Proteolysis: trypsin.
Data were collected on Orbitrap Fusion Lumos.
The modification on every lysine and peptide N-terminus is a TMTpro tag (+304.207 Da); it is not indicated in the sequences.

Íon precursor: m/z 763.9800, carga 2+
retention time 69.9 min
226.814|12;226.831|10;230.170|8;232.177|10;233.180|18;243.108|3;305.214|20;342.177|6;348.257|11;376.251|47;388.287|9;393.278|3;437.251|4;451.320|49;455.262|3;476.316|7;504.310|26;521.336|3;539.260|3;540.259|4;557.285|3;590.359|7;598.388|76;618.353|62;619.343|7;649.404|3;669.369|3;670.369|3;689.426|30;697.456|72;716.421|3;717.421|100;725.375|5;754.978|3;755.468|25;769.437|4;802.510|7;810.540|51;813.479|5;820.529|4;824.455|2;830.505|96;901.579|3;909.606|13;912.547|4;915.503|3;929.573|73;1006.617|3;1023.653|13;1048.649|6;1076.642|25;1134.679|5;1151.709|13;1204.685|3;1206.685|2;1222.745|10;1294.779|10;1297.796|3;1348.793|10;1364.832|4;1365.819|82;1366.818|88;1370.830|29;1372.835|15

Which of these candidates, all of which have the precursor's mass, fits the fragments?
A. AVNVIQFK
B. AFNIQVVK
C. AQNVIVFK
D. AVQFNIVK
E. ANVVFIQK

The answer is C, AQNVIVFK.

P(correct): 99%
Peak annotations: internal-QN (243.108), cleaved tag (305.214), internal-QNV (342.177), a1 (348.257), b1 (376.251), y1 (451.320), internal-QNVI (455.262), a2 (476.316), b2 (504.310), a3 (590.359), y2 (598.388), b3 (618.353), a4 (689.426), y3 (697.456), b4 (717.421), p-H2O++ (754.978), p-NH3++ (755.468), a5 (802.510), y4 (810.540), b5-NH3 (813.479), b5 (830.505), a6 (901.579), y5 (909.606), b6-NH3 (912.547), b6 (929.573), y6-NH3 (1006.617), y6 (1023.653), a7 (1048.649), b7 (1076.642), y7-NH3 (1134.679), y7 (1151.709)